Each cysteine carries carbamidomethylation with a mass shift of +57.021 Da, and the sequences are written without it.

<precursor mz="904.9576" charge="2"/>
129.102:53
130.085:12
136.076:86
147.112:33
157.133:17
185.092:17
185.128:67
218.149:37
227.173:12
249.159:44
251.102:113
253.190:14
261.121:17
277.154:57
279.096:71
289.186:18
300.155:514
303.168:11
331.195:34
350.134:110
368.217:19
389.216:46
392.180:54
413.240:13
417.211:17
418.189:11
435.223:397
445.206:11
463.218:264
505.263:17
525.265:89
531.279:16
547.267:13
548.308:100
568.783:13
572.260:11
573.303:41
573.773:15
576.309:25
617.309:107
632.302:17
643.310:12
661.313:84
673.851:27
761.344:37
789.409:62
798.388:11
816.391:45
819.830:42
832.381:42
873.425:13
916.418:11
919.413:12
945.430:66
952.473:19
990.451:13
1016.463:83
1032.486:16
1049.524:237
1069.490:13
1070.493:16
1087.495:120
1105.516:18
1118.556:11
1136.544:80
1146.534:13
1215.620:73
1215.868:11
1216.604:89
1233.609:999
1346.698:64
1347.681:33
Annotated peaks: 129.102 y1-H2O; 130.085 y1-NH3; 136.076 Y immonium; 147.112 y1; 157.133 a2; 185.092 PS internal; 185.128 b2; 218.149 y2; 249.159 YI-CO internal; 251.102 DY-CO internal; 261.121 PY internal; 277.154 YI internal; 279.096 DY internal; 289.186 y3; 300.155 b3; 350.134 ADY internal; 389.216 PYK internal; 392.180 DYI internal; 435.223 a4; 445.206 b4-H2O; 463.218 b4; 525.265 y9++; 547.267 y5; 568.783 y10++; 573.303 PSPYK internal; 617.309 y11++; 632.302 PYKNE internal; 643.310 y6-H2O; 661.313 y6; 673.851 y12++; 761.344 PYKNEE internal; 789.409 y7; 952.473 y8; 1049.524 y9; 1118.556 y10-H2O; 1136.544 y10; 1233.609 y11; 1346.698 y12
Best hit: LADYIPSPYKNEEAAK - 0.99
Modifications: none | Calculated mass: 1807.8992 Da | Explained intensity: 79% | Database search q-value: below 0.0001 | Organism: Mytilus edulis | Precursor neutral mass: 1807.901 Da | Order not fixed by the main ion series: L1-A2

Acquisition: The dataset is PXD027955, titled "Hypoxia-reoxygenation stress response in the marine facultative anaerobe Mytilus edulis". Sample origin: Mytilus edulis. Sample conditions: material: digestive gland mitochondria; extract: phosphoprotein enrichment; treatment: normoxic control. Proteolysis: trypsin. Instrument: Q Exactive.